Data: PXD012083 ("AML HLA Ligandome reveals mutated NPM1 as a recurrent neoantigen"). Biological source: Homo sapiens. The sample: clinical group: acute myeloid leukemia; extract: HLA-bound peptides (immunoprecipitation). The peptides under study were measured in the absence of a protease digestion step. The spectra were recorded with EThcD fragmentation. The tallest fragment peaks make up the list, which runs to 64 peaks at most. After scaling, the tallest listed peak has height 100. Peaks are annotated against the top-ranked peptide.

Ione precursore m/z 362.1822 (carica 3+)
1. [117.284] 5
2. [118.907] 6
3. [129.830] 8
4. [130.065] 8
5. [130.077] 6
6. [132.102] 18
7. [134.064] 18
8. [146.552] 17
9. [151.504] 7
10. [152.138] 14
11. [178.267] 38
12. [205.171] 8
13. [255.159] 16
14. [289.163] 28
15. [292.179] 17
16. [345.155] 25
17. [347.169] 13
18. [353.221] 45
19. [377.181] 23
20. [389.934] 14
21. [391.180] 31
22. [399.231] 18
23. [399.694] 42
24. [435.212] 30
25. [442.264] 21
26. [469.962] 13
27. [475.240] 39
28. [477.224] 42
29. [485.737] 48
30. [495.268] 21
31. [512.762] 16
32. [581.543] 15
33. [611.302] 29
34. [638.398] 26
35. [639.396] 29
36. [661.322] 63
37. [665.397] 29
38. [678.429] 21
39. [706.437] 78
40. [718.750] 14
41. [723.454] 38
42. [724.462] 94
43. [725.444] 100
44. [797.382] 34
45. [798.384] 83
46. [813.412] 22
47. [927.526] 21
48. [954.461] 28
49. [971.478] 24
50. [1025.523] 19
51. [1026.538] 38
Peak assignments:
y1+	132.102
c2+	289.163
b5++	391.180
c5++	399.694
c6++	435.212
c3+	475.240
b7++	477.224
c7++	485.737
z5+	611.302
c4+	661.322
z6+	797.382
c5+	798.384
y6+	813.412
Putative IDs: {"DRWWHATL": "confident, 99%"}
PTMs: none | Elemental formula: C51H69N15O12 | Calculated monoisotopic mass: 1083.5250 Da | Matched intensity: 35% | Bonds covered: 6 of 7 | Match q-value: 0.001 | Source protein: JmjC domain-containing protein 8 (JMJD8, Q96S16) | Neutral mass: 1083.525 Da | Residues whose order the peaks leave open: D1-R2